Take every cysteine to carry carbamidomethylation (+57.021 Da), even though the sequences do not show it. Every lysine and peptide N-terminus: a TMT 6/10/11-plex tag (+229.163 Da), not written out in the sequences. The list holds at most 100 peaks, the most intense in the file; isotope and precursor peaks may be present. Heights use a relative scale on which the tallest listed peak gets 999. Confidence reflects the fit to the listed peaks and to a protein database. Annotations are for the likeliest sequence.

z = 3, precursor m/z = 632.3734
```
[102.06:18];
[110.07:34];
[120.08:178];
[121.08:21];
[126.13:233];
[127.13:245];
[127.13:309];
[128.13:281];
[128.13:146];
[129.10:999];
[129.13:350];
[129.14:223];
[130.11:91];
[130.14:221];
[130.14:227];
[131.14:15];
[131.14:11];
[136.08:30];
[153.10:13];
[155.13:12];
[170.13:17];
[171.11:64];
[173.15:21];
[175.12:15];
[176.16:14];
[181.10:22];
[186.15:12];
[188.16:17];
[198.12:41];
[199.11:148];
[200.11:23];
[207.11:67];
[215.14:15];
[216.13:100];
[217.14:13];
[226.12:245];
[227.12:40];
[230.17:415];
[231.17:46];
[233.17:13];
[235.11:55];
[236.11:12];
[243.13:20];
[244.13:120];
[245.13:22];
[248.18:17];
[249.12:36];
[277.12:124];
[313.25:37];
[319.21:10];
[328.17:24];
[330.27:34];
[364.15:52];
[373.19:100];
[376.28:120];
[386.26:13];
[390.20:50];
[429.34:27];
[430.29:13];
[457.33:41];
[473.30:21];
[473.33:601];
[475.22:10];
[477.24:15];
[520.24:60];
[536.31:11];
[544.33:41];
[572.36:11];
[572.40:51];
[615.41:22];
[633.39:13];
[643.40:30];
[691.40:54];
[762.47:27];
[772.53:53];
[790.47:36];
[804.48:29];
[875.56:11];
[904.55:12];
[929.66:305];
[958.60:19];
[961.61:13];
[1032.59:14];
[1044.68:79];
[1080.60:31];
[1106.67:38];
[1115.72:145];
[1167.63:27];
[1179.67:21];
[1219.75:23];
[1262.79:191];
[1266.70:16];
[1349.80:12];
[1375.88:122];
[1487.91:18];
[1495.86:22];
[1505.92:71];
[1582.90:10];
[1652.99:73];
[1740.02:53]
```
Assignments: y1 +K = 376.28, y2 +P = 473.33, y7++ = 691.40, b2 +VG = 386.26, b5 +QYI = 790.47, a5 = 762.47, Imm-Y = 136.08, whole tag = 230.17, reporter ion = 126.13, reporter ion = 127.13, reporter ion = 127.13, reporter ion = 128.13, reporter ion = 128.13, reporter ion = 129.13, reporter ion = 129.14, reporter ion = 130.14, reporter ion = 130.14, reporter ion = 131.14, reporter ion = 131.14, whole tag iso1 = 231.17
Call: VGQYICKDPK (probable)
Modified residues: only the fixed ones; Matched intensity: 43%; Bonds covered: 5 of 9; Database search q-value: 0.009; Protein match: TM2 domain-containing protein 1 (TM2D1, Q9BX74); Protein positions: 53-62; Protein's organism: Homo sapiens; Observed mass: 1894.098 Da; Residues the ladder does not order: V1-G2, Y4-I5, C6-D8

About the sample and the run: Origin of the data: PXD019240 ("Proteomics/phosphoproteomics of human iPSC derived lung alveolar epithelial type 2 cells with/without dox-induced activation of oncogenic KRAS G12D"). Source species: Homo sapiens. Experimental condition: strain: iPSC line with NKX2-1 GFP and SFTPC tdTomato reporters; material: iPSC-derived alveolar epithelial type 2 cells; genotype: doxycycline-inducible KRAS G12D in AAVS1; extract: whole proteome; tmt mix: doxycycline vs vehicle. The protease here was trypsin. Data were collected on Q Exactive HF-X. Fragment peaks have been charge-reduced to 1+ wherever their charge could be determined.